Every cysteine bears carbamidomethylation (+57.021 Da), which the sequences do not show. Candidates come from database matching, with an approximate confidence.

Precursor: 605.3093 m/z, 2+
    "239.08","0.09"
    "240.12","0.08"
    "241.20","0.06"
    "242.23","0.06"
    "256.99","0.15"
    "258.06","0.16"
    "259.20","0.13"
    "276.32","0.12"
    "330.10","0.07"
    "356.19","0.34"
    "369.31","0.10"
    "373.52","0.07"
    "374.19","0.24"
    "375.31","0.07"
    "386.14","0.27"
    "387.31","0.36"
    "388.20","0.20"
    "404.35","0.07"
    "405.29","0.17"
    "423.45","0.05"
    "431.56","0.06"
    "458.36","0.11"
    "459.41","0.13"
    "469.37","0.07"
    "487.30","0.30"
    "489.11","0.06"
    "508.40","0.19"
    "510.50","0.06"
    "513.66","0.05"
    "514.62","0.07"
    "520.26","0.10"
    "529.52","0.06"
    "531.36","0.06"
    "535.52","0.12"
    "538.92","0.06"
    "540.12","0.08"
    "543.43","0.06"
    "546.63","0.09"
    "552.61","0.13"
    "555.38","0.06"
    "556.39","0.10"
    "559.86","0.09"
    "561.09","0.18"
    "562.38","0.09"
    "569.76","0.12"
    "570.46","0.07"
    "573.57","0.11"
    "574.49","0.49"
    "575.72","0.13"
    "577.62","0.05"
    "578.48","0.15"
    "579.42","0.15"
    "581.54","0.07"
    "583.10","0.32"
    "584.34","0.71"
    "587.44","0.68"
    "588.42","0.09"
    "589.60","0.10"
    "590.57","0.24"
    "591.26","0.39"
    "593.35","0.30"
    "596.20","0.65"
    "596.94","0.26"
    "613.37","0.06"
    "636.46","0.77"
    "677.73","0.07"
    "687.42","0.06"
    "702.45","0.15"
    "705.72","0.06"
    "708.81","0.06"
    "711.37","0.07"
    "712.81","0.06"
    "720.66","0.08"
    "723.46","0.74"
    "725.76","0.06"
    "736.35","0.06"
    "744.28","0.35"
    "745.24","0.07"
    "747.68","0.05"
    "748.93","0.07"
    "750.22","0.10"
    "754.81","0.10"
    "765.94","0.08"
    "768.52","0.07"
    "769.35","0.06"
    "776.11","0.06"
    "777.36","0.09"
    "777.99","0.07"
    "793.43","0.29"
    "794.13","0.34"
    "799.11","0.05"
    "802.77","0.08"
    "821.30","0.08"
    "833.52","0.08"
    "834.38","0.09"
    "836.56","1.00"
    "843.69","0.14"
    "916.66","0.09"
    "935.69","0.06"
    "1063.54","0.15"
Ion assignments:
* 508.40 = y4
* 579.42 = y5 +A
* 636.46 = y6 +G
* 723.46 = y7 +S
* 836.56 = y8 +I
* 935.69 = y9 +V
* 555.38 = y11++ +SS
* 374.19 = b4
* 487.30 = b5 +I
* 574.49 = b6 +S
* 702.45 = b8 +GA
* 916.66 = b10 +DV
* 1063.54 = b11 +F
* 276.32 = y2-H2O
* 562.38 = y5-NH3
* 356.19 = b4-H2O
* 469.37 = b5-H2O
* 556.39 = b6-H2O
* 613.37 = b7-H2O
* 459.41 = a5 or y9-H2O++
* 596.20 = prec-H2O++
Matches:
* (+43.01)-GSSVISGADVFK	85%
Modifications: carbamylation on the N-terminus | Monoisotopic mass: 1208.6037 Da | Share of listed intensity explained: 37% | Cleavages seen: 9 of 11 | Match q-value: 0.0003 | Protein: Alanine--tRNA ligase (alaS, O34526) | Protein positions: 383-394 | Residues whose order the peaks leave open: D9-V10

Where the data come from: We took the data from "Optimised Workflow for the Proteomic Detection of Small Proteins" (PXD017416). The sample derives from Bacillus subtilis subsp. subtilis str. 168. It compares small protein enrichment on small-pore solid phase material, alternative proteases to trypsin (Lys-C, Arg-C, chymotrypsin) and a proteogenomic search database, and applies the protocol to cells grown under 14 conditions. Sample details: strain: 168 trp+; material: cells; extract: Lys-C digest; method: LTQ Orbitrap Elite, CID. The digesting enzyme was trypsin. MS/MS fragmentation: CID. The fragment scans are low resolution (about ±0.5 m/z).